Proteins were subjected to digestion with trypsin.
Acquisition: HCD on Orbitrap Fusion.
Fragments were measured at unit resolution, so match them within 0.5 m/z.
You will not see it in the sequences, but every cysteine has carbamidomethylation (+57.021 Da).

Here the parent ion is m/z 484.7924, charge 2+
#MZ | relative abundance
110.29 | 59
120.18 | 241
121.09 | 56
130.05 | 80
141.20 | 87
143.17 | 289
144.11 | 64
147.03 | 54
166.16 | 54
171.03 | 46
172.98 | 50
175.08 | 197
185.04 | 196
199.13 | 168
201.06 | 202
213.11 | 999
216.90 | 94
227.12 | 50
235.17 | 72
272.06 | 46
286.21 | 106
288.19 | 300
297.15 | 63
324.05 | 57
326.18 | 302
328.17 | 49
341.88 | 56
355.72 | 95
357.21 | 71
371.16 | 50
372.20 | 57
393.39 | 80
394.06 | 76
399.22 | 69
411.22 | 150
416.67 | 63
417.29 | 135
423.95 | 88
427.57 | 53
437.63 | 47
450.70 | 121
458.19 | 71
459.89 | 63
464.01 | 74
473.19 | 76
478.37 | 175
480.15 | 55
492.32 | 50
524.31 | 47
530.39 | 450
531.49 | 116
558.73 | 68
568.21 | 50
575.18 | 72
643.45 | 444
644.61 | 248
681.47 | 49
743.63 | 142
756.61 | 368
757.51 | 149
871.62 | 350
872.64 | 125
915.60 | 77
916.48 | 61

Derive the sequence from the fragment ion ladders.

The neutral mass of the precursor (m/z 484.7924, 2+) is 967.570 Da.

From a start of water plus a proton (19.018), the y ions read from the C-terminal end:
y1 175.08: +156.06 = R
y2 288.19: +113.11 = L/I
y3 417.29: +129.10 = E
y4 530.39: +113.10 = L/I
y5 643.45: +113.06 = L/I
y6 756.61: +113.16 = L/I
y7 871.62: +115.01 = D
From the last y ion up to MH+: 96.96 = P

b series, N-terminal end first, starting from the mass of a proton (1.007):
b2 213.11: +212.10 = a gap consistent with D + P, or L/I + V
b3 326.18: +113.07 = L/I
b ion 681.47: +355.29 = an unread stretch
From the last b ion to the whole peptide (MH+, less water): 269.10 = a gap consistent with L/I + R

The matched peptide is PDLLLELR, calculated mass 967.570 Da. Caveat: nothing in these steps tells L from I.

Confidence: secure, 99%
Interpreted peaks:
175.08  y1
288.19  y2
417.29  y3
530.39  y4
643.45  y5
756.61  y6
871.62  y7
213.11  b2
326.18  b3
681.47  b6
399.22  y3-H2O
185.04  a2
531.49  y4 M+1
644.61  y5 M+1
757.51  y6 M+1
872.64  y7 M+1